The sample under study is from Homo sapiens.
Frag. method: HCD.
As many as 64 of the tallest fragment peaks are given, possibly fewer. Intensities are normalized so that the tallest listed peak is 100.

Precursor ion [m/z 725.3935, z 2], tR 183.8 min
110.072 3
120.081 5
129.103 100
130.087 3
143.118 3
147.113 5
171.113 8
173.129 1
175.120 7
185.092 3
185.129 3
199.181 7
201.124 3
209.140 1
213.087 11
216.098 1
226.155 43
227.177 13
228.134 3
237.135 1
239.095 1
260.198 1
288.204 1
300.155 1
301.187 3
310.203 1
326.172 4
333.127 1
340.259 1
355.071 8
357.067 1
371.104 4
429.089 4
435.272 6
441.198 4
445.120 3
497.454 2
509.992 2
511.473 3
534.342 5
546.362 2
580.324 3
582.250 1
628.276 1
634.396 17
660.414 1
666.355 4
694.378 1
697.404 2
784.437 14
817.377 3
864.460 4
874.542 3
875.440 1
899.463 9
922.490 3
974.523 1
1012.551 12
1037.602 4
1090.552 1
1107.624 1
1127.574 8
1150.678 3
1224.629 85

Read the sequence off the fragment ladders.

Precursor at m/z 725.3935 and 2+, hence neutral mass 1448.772 Da.

y series, read from the C-terminus, starting from water plus a proton (19.018):
y1 175.120: +156.102 = R
y2 288.204: +113.084 = L/I
y3 435.272: +147.068 = F
y4 534.342: +99.070 = V
y5 697.404: +163.062 = Y
y6 784.437: +87.033 = S
y7 899.463: +115.026 = D
y8 1012.551: +113.088 = L/I
y9 1127.574: +115.023 = D
y10 1224.629: +97.055 = P
Step from the final y ion to the whole peptide (MH+): 225.15 = a gap, perhaps K + P

The b-ion series, read from the N-terminus, with a start of 1.007 (one proton):
b2 226.155: +225.148 = a gap, perhaps K + P
b(n) 666.355: +440.200 = a stretch of undetermined residues

From these steps alone: (225.148 Da)PDLDSYVFLR. Any L could be I.

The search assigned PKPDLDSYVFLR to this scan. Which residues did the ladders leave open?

Gap 225.148 -> PK (225.148)
Peptide mass: 1448.766 Da (calculated).

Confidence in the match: very strong, 99%
Interpreted peaks: 120.081 -> Imm-F, 175.120 -> y1, 185.092 -> internal-PD-CO, 213.087 -> internal-PD, 226.155 -> b2, 288.204 -> y2, 326.172 -> internal-PDL, 435.272 -> y3, 441.198 -> internal-PDLD, 534.342 -> y4, 666.355 -> b6, 697.404 -> y5, 784.437 -> y6, 899.463 -> y7, 1012.551 -> y8, 1127.574 -> y9, 1224.629 -> y10